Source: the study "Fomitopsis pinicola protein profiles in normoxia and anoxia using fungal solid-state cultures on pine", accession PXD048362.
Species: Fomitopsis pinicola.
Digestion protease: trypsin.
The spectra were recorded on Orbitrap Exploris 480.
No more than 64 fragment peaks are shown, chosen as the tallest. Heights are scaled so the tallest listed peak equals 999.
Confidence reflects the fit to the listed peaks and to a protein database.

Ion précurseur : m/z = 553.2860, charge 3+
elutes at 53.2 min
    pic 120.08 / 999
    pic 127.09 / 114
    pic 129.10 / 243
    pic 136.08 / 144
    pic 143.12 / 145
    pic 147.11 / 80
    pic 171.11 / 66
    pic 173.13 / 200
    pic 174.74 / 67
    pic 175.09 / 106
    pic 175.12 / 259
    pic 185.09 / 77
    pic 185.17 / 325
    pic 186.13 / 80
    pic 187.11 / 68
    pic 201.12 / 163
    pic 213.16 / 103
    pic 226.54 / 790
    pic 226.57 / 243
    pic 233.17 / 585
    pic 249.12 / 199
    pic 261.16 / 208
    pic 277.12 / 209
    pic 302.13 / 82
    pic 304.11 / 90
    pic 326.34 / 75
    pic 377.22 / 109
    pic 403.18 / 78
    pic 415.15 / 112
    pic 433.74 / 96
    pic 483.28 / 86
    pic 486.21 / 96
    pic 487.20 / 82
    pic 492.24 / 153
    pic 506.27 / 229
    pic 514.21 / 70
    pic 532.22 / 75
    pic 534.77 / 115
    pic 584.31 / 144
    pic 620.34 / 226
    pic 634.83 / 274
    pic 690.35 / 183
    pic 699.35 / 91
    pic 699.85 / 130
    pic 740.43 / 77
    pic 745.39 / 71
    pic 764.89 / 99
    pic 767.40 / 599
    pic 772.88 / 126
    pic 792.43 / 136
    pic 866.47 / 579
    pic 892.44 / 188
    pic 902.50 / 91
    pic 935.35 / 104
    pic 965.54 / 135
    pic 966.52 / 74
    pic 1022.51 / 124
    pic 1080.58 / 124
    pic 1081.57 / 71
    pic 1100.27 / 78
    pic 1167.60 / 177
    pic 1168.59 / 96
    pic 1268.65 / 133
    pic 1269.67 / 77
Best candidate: IFETSDVVFKDTTR 99%
Mods: none | Chemical formula: C74H116N18O25 | Calculated mass: 1656.8359 Da | Intensity explained: 54% | Bond coverage: 12 of 13 | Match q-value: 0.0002
Assignments: [(120.08, "imm F"), (175.12, "y1"), (233.17, "a2"), (249.12, "FE-CO internal"), (261.16, "b2"), (277.12, "FE internal"), (302.13, "SDV internal"), (304.11, "TSD internal"), (377.22, "y3"), (403.18, "TSDV internal"), (433.74, "y7++"), (483.28, "y8++"), (492.24, "y4"), (584.31, "y10++"), (620.34, "y5"), (634.83, "y11++"), (690.35, "y12-H2O++"), (699.35, "y12++"), (699.85, "y12++ M+1"), (767.40, "y6"), (772.88, "y13++"), (866.47, "y7"), (965.54, "y8"), (1080.58, "y9"), (1167.60, "y10"), (1268.65, "y11")]